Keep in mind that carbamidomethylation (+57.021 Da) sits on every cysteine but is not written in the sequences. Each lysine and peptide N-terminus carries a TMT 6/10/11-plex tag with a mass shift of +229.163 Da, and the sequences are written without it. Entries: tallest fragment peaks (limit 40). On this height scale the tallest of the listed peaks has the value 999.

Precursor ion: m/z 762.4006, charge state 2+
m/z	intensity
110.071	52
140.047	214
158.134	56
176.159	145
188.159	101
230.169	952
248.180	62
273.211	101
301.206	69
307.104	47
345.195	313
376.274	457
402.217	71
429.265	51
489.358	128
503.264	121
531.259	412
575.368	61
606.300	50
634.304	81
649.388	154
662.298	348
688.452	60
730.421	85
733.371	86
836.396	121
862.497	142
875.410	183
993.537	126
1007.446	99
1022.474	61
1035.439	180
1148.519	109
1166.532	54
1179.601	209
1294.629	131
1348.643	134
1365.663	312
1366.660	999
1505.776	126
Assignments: 376.274 [y1+ +K] | 489.358 [y2+ +L] | 649.388 [y3+ +C] | 862.497 [y5+ +VN] | 993.537 [y6+ +M] | 1179.601 [y8+ +GE] | 345.195 [b1+ +D] | 402.217 [b2+ +G] | 531.259 [b3+ +E] | 662.298 [b4+ +M] | 875.410 [b6+ +VN] | 1035.439 [b7+ +C] | 1148.519 [b8+ +L] | 503.264 [a3+] | 634.304 [a4+] | 1007.446 [a7+] | 230.169 [whole tag]
Sequence: DGEMVNCLK (prob. 0.99)
Modified residues: only the fixed ones | Elemental formula: C58[13C]8H112N14[15N]2O20S2 | Calculated monoisotopic mass: 1522.7889 Da | Precursor mass error: -1.5 ppm | Bond coverage: 7 of 8 | Species: Nematostella vectensis | Measured neutral mass: 1522.787 Da

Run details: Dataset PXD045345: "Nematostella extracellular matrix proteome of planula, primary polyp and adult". Derived from Nematostella vectensis. Experimental condition: material: decellularized mesoglea (extracellular matrix). Enzyme: trypsin. Note that the instrument was Q Exactive.